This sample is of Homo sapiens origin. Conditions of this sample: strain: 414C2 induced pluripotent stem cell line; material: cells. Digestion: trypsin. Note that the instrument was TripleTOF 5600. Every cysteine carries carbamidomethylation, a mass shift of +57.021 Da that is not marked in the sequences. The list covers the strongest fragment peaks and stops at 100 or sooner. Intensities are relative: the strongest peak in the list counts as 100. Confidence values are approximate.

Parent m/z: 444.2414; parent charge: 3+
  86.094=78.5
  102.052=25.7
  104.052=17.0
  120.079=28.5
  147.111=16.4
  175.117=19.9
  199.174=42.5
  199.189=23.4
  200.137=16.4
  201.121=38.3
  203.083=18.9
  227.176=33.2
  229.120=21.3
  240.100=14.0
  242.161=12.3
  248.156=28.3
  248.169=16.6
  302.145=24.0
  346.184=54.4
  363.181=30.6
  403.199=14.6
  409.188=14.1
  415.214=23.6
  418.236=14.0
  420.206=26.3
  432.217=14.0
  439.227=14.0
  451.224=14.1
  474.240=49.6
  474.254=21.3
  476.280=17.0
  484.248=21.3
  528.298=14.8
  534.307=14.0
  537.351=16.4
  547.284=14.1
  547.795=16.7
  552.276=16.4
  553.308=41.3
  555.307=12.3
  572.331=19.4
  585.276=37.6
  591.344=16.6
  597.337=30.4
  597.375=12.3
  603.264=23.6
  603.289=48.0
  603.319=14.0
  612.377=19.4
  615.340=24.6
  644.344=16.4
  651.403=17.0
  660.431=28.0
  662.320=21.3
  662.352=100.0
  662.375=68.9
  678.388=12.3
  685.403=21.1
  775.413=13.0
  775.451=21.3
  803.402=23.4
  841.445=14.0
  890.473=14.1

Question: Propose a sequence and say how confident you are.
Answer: MAVILSLEQGNR [99%]

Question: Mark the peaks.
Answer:
  86.094 imm(L/I)
  104.052 imm(M)
  175.117 y1
  203.083 b2
  302.145 y5++
  346.184 y3
  474.240 y4
  585.276 y5-H2O
  591.344 y11-H2O++
  597.337 b6-H2O
  603.289 y5
  803.402 y7

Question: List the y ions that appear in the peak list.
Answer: y1, y3, y4, y5 and y7.

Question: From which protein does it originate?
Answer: TP53-binding protein 1 (TP53BP1, Q12888), residues 1584 to 1595.

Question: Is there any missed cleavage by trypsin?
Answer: No.